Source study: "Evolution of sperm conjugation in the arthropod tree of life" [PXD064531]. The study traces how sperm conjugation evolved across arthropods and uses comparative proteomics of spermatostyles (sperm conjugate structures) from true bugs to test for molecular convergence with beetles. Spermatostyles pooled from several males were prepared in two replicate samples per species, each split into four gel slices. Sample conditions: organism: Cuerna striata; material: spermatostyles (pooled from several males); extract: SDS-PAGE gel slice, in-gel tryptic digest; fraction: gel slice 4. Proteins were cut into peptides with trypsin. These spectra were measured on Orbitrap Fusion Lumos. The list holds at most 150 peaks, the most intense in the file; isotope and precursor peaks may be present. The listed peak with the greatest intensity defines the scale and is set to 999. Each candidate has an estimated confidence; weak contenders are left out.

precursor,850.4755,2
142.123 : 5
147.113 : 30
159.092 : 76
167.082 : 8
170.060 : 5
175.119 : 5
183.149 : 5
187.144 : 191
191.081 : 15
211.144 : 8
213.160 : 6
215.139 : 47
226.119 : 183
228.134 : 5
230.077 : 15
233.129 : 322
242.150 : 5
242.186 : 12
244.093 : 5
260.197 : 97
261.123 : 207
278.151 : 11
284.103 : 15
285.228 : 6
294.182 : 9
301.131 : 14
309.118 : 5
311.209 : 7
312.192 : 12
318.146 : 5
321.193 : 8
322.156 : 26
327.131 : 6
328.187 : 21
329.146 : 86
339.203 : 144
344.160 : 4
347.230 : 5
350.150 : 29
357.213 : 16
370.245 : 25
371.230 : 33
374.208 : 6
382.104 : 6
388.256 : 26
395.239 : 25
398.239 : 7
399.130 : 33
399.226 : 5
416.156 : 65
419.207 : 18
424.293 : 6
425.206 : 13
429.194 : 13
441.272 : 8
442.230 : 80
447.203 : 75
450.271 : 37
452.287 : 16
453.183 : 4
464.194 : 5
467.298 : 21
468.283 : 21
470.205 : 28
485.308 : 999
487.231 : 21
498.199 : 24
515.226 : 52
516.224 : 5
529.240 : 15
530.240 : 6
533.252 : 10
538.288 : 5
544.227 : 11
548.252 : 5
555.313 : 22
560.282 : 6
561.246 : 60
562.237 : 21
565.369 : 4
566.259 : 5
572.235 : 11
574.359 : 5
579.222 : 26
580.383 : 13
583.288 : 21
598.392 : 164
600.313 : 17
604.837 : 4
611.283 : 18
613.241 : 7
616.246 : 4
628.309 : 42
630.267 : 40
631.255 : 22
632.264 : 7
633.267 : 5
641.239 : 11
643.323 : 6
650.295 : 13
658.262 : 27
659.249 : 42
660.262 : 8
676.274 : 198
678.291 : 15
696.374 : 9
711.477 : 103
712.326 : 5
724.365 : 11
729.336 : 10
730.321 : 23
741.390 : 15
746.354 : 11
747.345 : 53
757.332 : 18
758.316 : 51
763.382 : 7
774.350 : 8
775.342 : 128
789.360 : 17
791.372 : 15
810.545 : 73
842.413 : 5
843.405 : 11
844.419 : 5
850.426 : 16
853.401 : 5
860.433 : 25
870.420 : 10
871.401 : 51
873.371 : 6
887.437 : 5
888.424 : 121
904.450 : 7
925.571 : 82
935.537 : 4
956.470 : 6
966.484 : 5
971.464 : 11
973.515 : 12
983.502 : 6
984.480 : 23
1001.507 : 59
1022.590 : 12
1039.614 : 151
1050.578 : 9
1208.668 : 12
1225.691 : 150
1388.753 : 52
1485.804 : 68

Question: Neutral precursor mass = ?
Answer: Take the m/z, subtract 1.00728, multiply what remains by 2, and you get 1698.936 Da.

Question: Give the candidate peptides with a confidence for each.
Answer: TLPYWNDVIIPQLK
Conf.: 0.99

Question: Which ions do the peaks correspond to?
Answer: 485.308 -> y4; 233.129 -> internal PY-CO; 261.123 -> internal PY; 676.274 -> internal PYWND; 187.144 -> a2; 226.119 -> internal PQ; 598.392 -> y5; 1039.614 -> y9; 1225.691 -> y10; 339.203 -> internal IPQ; 775.342 -> internal PYWNDV; 711.477 -> y6; 260.197 -> y2; 329.146 -> internal NDV; 925.571 -> y8; 442.230 -> internal NDVI; 159.092 -> immonium W; 447.203 -> internal PYW; 810.545 -> y7; 1485.804 -> y12; 416.156 -> internal WND; 561.246 -> internal PYWN; 1388.753 -> y11; 515.226 -> internal WNDV; 215.139 -> b2; 371.230 -> y3-NH3; 147.113 -> y1; 350.150 -> internal YW; 322.156 -> internal YW-CO; 579.222 -> internal YWND; 388.256 -> y3; 370.245 -> y3-H2O; 328.187 -> internal DVI; 467.298 -> y4-H2O; 468.283 -> y4-NH3; 452.287 -> internal IIPQ; 230.077 -> internal ND; 301.131 -> internal WN; 1022.590 -> y9-NH3; 1208.668 -> y10-NH3; 312.192 -> b3; 242.186 -> y2-H2O; 971.464 -> b8-H2O; 294.182 -> b3-H2O; 441.272 -> internal DVII; 211.144 -> internal LP; 873.371 -> b7-NH3; 643.323 -> b5-H2O; 213.160 -> internal VI; 374.208 -> internal LPY; 464.194 -> internal YWN; 242.150 -> internal QL; 183.149 -> internal LP-CO; 516.224 -> internal WNDV M+1; 604.837 -> y10-NH3^2+

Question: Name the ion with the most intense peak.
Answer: m/z 485.308: y4, the last 4 residues (PQLK), charge 1+.

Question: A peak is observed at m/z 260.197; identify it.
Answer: What appears at m/z 260.197 is y2, namely the last 2 residues (LK), charge 1+.

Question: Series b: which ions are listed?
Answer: b2 and b3.

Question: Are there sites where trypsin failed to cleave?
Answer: None.